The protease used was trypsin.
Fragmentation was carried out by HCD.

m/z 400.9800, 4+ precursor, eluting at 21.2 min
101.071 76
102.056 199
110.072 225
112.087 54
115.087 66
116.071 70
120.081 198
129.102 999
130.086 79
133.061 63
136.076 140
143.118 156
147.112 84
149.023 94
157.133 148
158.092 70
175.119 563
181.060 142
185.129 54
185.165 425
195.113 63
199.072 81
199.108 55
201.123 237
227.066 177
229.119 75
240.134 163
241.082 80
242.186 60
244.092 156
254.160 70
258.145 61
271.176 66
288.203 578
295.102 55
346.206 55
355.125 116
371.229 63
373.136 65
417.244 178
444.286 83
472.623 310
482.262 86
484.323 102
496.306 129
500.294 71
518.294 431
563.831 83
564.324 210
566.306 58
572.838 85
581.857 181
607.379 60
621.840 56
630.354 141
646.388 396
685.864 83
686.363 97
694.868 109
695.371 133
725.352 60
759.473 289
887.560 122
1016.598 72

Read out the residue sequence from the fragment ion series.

For precursor m/z 400.9800 and charge 4+: neutral mass 1599.891 Da.

y ions: C-terminus first, starting mass water plus a proton (19.018):
y1 175.119: +156.101 = R
y2 288.203: +113.084 = L/I
y3 417.244: +129.041 = E
y4 518.294: +101.050 = T
y5 646.388: +128.094 = K
y6 759.473: +113.085 = L/I
y7 887.560: +128.087 = K
y8 1016.598: +129.038 = E
End of the y ladder to MH+: 584.30 = a stretch of undetermined residues

Result: [gap 584.30]EKLKTELR, incomplete where a mass is shown. L is written for L/I.

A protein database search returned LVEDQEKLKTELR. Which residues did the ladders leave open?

LVEDQ weighs 584.281, for the gap of 584.30.
The whole peptide comes to 1599.883 Da, against 1599.891 measured.

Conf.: almost certain, 99%
Assignments: 101.071 Q immonium; 102.056 E immonium; 112.087 R-NH3 immonium; 158.092 y1-NH3; 175.119 y1; 185.165 a2; 201.123 VE-CO internal; 229.119 VE internal; 240.134 EK-H2O internal; 242.186 KL internal; 244.092 DQ internal; 258.145 EK internal; 271.176 y2-NH3; 288.203 y2; 355.125 EDQ-H2O internal; 371.229 y6-H2O^2+; 373.136 EDQ internal; 417.244 y3; 444.286 y7^2+; 500.294 y8-NH3^2+; 518.294 y4; 563.831 y9-H2O^2+; 564.324 y9-NH3^2+; 572.838 y9^2+; 621.840 y10-NH3^2+; 630.354 y10^2+; 646.388 y5; 685.864 y11-H2O^2+; 686.363 y11-NH3^2+; 694.868 y11^2+; 695.371 y11^2+ M+1; 759.473 y6; 887.560 y7; 1016.598 y8